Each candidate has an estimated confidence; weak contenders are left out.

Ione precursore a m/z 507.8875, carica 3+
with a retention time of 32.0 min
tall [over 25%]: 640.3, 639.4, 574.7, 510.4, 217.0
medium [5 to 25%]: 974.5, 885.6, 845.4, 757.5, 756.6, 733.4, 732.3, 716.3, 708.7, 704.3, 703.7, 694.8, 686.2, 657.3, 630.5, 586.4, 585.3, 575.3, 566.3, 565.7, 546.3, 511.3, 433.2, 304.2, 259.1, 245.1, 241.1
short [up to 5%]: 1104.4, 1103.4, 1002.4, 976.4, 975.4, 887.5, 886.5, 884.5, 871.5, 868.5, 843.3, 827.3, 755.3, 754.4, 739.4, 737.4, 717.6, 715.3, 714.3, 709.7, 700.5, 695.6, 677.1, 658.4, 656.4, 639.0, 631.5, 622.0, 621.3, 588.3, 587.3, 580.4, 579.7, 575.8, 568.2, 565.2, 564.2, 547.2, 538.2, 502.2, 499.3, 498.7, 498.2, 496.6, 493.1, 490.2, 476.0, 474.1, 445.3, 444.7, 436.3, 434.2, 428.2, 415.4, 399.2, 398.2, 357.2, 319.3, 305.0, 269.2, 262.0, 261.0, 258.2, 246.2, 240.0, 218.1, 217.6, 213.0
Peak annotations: y_2 +ER 304.2, y_3 +E 433.2, y_4 +I 546.3, y_6 +GE 732.3, y_7²⁺ +R 444.7, y_8²⁺ +M 510.4, y_9²⁺ +E 574.7, y_10²⁺ +E 639.4, b_2 +DE 245.1, y_5-H2O 657.3, y_10-H2O²⁺ 630.5, a_2 217.0, y_3 iso1 434.2, y_4 iso1 547.2
Candidates:
1) DEEEMRGEIEER (prob. 99%)
Theoretical neutral mass: 1520.6413 Da
Mass error: -0.4 ppm
Explained intensity: 45%
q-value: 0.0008
Protein match: Histone-binding protein MSI1 (MSI1, O22467)
Species: Arabidopsis thaliana
Measured neutral mass: 1520.641 Da
Order not shown by the fragments: D1-E2, G7-E8, E11-R12

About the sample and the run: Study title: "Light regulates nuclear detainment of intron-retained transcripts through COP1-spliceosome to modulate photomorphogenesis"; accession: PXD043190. The sample comes from Arabidopsis thaliana. Protease used: trypsin. Spectra from Orbitrap Fusion, fragmentation method HCD. MS2 resolution: low (0.5 m/z tolerance).